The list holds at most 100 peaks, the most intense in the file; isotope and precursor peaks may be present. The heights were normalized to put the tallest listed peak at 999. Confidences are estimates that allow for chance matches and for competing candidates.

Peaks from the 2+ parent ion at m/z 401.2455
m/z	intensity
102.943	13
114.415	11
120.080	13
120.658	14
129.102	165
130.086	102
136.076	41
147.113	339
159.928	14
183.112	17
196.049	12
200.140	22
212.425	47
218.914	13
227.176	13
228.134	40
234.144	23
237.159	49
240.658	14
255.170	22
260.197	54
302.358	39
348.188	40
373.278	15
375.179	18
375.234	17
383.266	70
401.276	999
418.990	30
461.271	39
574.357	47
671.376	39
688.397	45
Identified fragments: y1 +K at 147.113, y2 +S at 234.144, y3 +N at 348.188, y4 +L at 461.271, y5 +I at 574.357, y6 +N at 688.397, b2 +IN at 228.134, y1-H2O at 129.102, y1-NH3 at 130.086, y6-NH3 at 671.376, a2 at 200.140, int IL at 227.176
Candidate peptides:
  INILNSK (0.99)
Calculated monoisotopic mass: 800.4756 Da
Explained intensity: 38%
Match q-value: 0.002
Protein's organism: Saccharomyces cerevisiae
Observed mass: 800.476 Da
Residues the ladder does not order: none

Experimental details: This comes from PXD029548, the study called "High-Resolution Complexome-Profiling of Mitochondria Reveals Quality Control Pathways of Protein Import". The sample was sourced from Saccharomyces cerevisiae. Mitochondria (1 mg) isolated by differential centrifugation, solubilised in 1% digitonin, separated by blue native gradient PAGE, cryo-sliced (300 µm); slices digested and analysed by LC-MS/MS on an Orbitrap Exploris 480. Sample conditions: material: isolated mitochondria; extract: digitonin-solubilised protein complexes, blue native gel slice; fraction: gel slice 113. The proteins were cleaved with trypsin. For these measurements the instrument was Orbitrap Exploris 480.